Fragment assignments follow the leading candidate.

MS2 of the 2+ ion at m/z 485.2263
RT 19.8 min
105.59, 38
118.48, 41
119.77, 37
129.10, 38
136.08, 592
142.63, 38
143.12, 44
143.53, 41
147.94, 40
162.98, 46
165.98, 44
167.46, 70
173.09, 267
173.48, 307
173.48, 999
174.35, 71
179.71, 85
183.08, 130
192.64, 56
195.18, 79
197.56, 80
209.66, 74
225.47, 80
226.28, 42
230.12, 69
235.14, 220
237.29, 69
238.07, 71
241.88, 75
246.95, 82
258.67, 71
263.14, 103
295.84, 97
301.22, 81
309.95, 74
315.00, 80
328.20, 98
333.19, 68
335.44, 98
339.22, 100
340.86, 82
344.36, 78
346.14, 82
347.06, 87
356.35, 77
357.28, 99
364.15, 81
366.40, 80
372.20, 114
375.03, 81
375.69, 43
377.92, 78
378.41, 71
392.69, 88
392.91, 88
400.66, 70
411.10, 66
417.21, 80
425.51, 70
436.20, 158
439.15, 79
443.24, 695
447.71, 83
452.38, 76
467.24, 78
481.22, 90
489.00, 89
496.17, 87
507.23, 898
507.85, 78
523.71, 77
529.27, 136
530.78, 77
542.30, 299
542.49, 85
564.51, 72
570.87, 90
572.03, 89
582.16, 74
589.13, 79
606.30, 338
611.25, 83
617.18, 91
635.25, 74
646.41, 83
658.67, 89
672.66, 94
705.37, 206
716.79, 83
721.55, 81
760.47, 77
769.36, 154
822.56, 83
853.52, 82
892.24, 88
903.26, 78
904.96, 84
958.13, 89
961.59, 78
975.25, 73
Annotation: 136.08: immonium Y, 173.09: a2, 183.08: b2-H2O, 346.14: b3-H2O, 364.15: b3, 372.20: y3-CH4SO, 436.20: y3, 443.24: y4-CH4SO, 507.23: y4, 542.30: y5-CH4SO, 606.30: y5, 705.37: y6-CH4SO, 769.36: y6
Call: EAYVANM[Oxidation]R (99%)
Mods: oxidation on M7; Monoisotopic mass: 968.4386 Da; Error: -0.5 ppm; Bonds covered: 4 of 7; Neutral mass: 968.438 Da; Residues the ladder does not order: E1-A2, N6-R8

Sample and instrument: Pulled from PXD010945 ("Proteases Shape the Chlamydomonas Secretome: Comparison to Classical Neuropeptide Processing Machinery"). The biological source of the sample is Chlamydomonas reinhardtii. Recorded for this sample: material: soluble secretome of mating gametes; extract: SDS-PAGE gel slice, tryptic digest. Proteolytic enzyme: trypsin. The peptide ions were fragmented by HCD; the mass spectrometer was Orbitrap Fusion.